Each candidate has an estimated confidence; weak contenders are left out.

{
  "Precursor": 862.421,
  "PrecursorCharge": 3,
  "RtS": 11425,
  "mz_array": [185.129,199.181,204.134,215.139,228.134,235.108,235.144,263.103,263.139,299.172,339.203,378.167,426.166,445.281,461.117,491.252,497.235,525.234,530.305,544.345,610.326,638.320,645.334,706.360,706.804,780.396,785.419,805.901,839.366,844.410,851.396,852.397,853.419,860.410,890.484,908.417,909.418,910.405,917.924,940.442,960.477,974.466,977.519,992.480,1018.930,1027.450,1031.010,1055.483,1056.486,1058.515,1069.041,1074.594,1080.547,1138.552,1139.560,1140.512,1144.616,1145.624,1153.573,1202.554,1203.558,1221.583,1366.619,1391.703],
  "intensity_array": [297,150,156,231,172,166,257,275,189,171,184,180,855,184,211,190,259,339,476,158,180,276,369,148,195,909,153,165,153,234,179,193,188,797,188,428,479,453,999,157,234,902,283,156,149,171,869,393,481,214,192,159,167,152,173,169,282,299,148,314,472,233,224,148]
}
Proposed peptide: FDYVLIDC[Carbamidomethyl]PAGIEDGFKN[Deamidated]AAAAAR
Probability correct: 0.99
Not ruled out: n/a
Mods: carbamidomethylation on C8 and deamidation on N18
Calculated mass: 2584.2268 Da
Intensity explained: 53%
Measured neutral mass: 2584.241 Da
Identified fragments: a2+ 235.108, int. YV-CO 235.144, b2+ 263.103, int. YV 263.139, int. PAGI 339.203, int. DYV 378.167, b3+ 426.166, int. DYVL 491.252, b4+ 525.234, y6+ 530.305, a5+ 610.326, b5+ 638.320, y7+ 645.334, y16++ 780.396, y17++ 860.410, y18-NH3++ 909.418, y18++ 917.924, y19++ 974.466, y10+ 977.519, y20++ 1031.010, b19-NH3++ 1055.483, y21++ 1080.547, y12+ 1221.583, y14+ 1391.703

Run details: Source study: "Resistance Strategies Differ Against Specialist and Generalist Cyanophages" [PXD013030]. Conditions of this sample: organism: Synechococcus; treatment: cyanophage infection. Protease: trypsin. Instrument: Q Exactive (fragmentation by HCD).